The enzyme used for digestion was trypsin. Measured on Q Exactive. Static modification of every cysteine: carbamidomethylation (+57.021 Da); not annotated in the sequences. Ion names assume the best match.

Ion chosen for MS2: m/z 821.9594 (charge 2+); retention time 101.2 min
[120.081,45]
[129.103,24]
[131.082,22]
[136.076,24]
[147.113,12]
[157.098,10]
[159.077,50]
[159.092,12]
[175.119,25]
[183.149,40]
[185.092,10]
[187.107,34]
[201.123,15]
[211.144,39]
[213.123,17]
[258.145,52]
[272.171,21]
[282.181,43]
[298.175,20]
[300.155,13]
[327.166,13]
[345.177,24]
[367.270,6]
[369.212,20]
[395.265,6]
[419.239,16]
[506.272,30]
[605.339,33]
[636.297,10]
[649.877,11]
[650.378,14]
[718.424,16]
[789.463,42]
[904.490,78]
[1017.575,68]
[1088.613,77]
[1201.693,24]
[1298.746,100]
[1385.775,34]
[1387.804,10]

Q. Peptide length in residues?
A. A total of 16 residues.

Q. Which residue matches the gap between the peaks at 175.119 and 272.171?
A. Subtraction gives 97.052, which matches the residue mass of proline (P) (97.053).

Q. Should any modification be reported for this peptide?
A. No, none to report.

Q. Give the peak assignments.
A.
175.119 y1 +R
272.171 y2 +P
419.239 y3 +F
506.272 y4 +S
605.339 y5 +V
718.424 y6 +I
789.463 y7 +A
904.490 y8 +D
1017.575 y9 +I
1088.613 y10 +A
1201.693 y11 +L
1298.746 y12 +P
649.877 y12^2
1385.775 y13 +S
159.077 b2 +SA
258.145 b3 +V
345.177 b4 +S
327.166 b4-18
131.082 a2
157.098 SP-28 internal
183.149 PL-28 internal
185.092 SP internal
187.107 VS internal
211.144 PL internal
282.181 PLA internal
298.175 SPL internal
300.155 AID internal
369.212 SPLA internal
395.265 PLAI internal
120.081 Imm-F
650.378 y12^2 iso1

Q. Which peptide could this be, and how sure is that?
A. SAVSPLAIDAIVSFPR (confidence 0.99)

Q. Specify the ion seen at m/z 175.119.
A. The peak at m/z 175.119 comes from y1, that is, the last residue (R), charge 1+.

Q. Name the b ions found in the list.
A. b2, b3 and b4.

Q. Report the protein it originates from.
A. PBS lyase HEAT-like repeat protein (MXAN_3838, Q1D5Q3), residues 262 to 277.